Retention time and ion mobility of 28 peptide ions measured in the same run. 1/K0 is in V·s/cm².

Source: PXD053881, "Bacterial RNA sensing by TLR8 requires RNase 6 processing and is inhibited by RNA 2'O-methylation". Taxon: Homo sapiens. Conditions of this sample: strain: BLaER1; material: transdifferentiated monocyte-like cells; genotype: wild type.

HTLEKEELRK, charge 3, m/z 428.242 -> 1/K0 0.731, RT 2.9 min
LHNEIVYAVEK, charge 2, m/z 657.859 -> 1/K0 0.969, RT 30.1 min
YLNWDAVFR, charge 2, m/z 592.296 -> 1/K0 0.909, RT 78.2 min
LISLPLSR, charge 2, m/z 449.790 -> 1/K0 0.818, RT 58.3 min
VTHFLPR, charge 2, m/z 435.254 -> 1/K0 0.821, RT 32.0 min
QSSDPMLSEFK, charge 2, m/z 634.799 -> 1/K0 0.935, RT 47.1 min
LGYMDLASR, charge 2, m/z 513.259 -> 1/K0 0.857, RT 47.7 min
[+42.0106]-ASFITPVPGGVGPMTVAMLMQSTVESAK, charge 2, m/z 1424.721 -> 1/K0 1.471, RT 95.2 min
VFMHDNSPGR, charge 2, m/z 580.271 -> 1/K0 0.888, RT 9.6 min
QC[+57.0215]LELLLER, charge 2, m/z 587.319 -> 1/K0 0.918, RT 64.9 min
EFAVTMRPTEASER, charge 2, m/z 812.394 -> 1/K0 1.057, RT 34.6 min
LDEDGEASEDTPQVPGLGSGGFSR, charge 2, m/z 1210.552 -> 1/K0 1.249, RT 66.3 min
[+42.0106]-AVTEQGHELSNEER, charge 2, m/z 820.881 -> 1/K0 1.026, RT 14.9 min
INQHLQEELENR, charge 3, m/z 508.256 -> 1/K0 0.773, RT 26.3 min
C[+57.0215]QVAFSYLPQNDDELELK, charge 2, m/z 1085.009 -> 1/K0 1.207, RT 76.2 min
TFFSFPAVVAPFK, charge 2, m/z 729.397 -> 1/K0 0.992, RT 88.6 min
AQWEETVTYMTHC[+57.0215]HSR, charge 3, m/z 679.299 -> 1/K0 0.884, RT 49.6 min
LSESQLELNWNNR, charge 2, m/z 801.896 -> 1/K0 1.031, RT 61.6 min
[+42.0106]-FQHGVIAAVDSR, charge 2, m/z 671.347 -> 1/K0 0.959, RT 49.8 min
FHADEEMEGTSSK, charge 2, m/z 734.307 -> 1/K0 0.969, RT 12.1 min
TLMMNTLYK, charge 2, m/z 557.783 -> 1/K0 0.885, RT 50.0 min
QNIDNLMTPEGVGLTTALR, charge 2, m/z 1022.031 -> 1/K0 1.185, RT 79.5 min
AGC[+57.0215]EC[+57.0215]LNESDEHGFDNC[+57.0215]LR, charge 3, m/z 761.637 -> 1/K0 0.897, RT 38.3 min
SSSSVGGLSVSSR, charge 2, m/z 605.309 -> 1/K0 0.904, RT 21.4 min
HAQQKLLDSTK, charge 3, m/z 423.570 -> 1/K0 0.750, RT 2.7 min
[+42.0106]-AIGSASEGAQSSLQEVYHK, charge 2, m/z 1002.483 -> 1/K0 1.281, RT 45.8 min
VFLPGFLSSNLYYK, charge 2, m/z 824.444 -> 1/K0 1.052, RT 86.4 min
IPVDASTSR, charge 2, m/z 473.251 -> 1/K0 0.806, RT 11.5 min